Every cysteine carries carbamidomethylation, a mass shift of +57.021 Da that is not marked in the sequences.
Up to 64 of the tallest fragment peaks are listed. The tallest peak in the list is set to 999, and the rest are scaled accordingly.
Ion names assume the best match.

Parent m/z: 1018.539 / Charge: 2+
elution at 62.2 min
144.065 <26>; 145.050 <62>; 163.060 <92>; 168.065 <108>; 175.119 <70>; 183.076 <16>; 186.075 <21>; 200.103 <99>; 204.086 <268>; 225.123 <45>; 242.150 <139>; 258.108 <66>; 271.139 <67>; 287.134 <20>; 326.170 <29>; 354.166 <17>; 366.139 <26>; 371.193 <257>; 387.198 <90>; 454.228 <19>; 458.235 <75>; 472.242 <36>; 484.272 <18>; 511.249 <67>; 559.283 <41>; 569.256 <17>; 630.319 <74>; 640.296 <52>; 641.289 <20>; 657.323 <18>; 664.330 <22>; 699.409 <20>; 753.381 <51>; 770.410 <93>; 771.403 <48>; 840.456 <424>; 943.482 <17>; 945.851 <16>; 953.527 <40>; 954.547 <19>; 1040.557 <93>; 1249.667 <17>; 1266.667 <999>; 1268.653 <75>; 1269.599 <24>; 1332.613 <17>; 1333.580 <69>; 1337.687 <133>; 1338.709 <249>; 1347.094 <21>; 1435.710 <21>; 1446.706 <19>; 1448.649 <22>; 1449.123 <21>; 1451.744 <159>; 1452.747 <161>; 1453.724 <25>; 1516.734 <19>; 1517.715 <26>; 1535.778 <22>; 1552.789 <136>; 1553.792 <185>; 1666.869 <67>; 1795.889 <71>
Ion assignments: {"175.119": "y1", "225.123": "b2-NH3", "242.150": "b2", "258.108": "internal-QE", "287.134": "internal-TNA", "354.166": "b3-NH3", "371.193": "b3", "387.198": "y3", "458.235": "y4", "472.242": "internal-QELT", "484.272": "b4", "559.283": "y5", "630.319": "y6", "753.381": "b7-NH3", "770.410": "b7", "840.456": "y8", "1266.667": "y12", "1451.744": "y14", "1452.747": "y14 13C", "1535.778": "y15-NH3", "1552.789": "y15", "1553.792": "y15 13C"}
Likeliest peptide: IQELTNAPESLPIATAPDR 99%
PTMs: none
Chemical formula: C88H146N24O31
Calculated mass: 2035.0586 Da
Share of listed intensity explained: 59%
Bonds covered: 11 of 18
Protein match: Cytomegalovirus gH-receptor family protein (SMACR_07736, A0A8S8ZQX9)
Protein's organism: Sordaria macrospora
Observed mass: 2035.063 Da
Residues the ladder does not order: I1-Q2, N6-A7, P8-L11, P12-I13, P17-D18

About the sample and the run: The sample is from Sordaria macrospora. Recorded for this sample: strain: R19027 (wild type); genotype: wild type; genome: PRJNA391581; material: mycelium; time: 7 days; medium: BMM liquid medium; method: trypsin digestion, pH 8. Digested with trypsin.